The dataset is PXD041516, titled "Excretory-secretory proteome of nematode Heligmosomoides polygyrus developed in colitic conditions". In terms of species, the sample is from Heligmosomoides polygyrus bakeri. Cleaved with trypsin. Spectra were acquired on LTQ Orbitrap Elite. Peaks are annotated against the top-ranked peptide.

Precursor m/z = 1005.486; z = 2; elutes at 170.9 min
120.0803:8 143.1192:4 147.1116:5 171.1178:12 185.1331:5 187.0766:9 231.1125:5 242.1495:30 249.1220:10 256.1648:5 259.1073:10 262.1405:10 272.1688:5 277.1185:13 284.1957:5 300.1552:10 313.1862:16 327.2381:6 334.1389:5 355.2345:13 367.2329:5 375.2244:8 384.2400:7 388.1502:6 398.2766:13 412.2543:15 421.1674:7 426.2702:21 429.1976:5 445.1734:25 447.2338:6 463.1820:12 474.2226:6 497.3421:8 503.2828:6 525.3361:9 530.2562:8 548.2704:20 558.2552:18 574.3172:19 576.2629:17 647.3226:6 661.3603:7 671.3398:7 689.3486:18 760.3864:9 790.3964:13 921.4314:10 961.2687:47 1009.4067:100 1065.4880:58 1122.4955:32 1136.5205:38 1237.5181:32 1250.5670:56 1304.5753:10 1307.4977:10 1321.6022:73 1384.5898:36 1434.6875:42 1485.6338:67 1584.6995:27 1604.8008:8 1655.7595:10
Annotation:
147.1116,y1
262.1405,y2
375.2244,y3
503.2828,y4
574.3172,y5
790.3964,y7
921.4314,y8
1065.4880,y10
1136.5205,y11
1250.5670,y12
1434.6875,y14
1604.8008,y16
277.1185,b2
463.1820,b4
576.2629,b5
689.3486,b6
760.3864,b7
1321.6022,b13
259.1073,b2-H2O
388.1502,b3-H2O
445.1734,b4-H2O
558.2552,b5-H2O
671.3398,b6-H2O
1304.5753,b13-NH3
249.1220,a2
548.2704,a5
242.1495,int(QI)
284.1957,int(GLL)
300.1552,int(EGL)
313.1862,int(AQI)
334.1389,int(FEG)
355.2345,int(GLLA)
412.2543,int(LLAN)
120.0803,immonium F
Candidate peptides:
1. EFEGLLANAGSMTDAQIDK | 90%
Modified residues: none | Elemental formula: C85H136N22O32S | Calculated mass: 2008.9412 Da | Share of listed intensity explained: 54% | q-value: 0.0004 | Species: Heligmosomoides polygyrus | Precursor neutral mass: 2008.957 Da | Order not fixed by the main ion series: E1-F2, G10-S11